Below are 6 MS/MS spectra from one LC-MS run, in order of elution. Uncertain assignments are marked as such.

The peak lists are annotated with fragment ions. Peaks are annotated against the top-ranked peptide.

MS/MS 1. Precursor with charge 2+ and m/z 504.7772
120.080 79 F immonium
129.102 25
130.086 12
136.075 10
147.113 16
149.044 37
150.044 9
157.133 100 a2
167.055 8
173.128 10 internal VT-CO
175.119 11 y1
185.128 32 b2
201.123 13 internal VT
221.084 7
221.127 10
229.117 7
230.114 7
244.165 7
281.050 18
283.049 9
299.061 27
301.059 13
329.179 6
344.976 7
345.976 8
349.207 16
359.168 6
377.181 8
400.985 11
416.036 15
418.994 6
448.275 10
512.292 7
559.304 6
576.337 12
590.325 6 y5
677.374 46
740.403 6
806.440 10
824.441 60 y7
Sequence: ALFSQVTSR (high)

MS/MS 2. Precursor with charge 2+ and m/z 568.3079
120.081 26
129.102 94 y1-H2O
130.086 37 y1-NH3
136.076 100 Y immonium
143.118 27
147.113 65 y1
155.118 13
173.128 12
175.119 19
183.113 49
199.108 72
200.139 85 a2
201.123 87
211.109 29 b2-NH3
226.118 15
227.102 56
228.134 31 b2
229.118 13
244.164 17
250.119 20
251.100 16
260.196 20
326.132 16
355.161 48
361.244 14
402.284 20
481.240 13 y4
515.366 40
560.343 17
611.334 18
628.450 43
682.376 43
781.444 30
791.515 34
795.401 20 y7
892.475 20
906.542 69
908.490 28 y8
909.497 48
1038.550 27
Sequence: NILTNVYGNK (high)

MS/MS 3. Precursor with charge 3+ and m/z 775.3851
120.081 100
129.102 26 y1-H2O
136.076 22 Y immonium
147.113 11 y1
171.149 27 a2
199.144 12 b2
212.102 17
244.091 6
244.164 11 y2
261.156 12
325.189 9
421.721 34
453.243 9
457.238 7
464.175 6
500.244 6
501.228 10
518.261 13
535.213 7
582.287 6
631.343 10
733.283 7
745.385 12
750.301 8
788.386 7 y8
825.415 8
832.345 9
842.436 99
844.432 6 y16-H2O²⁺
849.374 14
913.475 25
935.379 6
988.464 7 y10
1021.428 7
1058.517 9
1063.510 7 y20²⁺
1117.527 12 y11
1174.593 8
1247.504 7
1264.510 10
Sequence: VVTGM[+15.9949]DVVYKVEAEGNQSGTPK (high)
Likely interfering peptide: YGQDATNVGDEGGFAPNIQENK (3+), giving y2 261.156, b4 464.175, b5 535.213, y5 631.343, y6 745.385, b7 750.301, y7 842.436, b8 849.374, y8 913.475, b10 1021.428, b13 1264.510

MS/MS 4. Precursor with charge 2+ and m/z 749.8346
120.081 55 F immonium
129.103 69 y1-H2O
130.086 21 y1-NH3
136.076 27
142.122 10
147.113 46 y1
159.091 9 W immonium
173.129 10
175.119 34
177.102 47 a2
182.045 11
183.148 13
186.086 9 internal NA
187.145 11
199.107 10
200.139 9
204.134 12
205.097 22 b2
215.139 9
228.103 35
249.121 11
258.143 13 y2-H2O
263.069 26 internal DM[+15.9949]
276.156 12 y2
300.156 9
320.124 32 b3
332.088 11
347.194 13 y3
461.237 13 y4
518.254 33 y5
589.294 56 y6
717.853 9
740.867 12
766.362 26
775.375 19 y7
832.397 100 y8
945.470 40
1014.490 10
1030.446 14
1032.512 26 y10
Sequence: GFDM[+15.9949]SLGWAGNAEK (very high)

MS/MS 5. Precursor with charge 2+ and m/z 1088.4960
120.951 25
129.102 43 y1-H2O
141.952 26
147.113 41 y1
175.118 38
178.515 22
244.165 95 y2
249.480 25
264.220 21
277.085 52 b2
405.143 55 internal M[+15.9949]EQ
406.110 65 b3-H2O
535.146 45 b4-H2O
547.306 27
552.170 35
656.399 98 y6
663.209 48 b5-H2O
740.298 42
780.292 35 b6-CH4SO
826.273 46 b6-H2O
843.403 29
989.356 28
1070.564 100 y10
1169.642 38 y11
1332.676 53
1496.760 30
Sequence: EM[+15.9949]M[+15.9949]EQYYVGEIDPTTIPK (high)

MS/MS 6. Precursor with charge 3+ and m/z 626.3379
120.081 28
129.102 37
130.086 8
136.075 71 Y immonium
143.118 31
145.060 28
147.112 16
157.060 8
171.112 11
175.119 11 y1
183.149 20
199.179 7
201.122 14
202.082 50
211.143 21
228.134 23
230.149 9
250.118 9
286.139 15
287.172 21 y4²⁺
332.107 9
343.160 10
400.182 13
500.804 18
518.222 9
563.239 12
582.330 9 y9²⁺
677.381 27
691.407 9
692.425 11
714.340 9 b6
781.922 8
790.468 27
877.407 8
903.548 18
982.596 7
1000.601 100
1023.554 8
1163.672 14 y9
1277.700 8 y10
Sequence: [+42.0106]-MAEIINNSYILERLR (low) or NSLQRVEIQGFGEAVTK with an M+1 precursor (very low)
More than one peptide fits the precursor and some of the fragments.

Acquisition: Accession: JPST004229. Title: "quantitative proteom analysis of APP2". Taxonomy: Arabidopsis thaliana. Enzyme used for proteolysis: trypsin. The peptide ions were fragmented by HCD; the mass spectrometer was Orbitrap Exploris 480.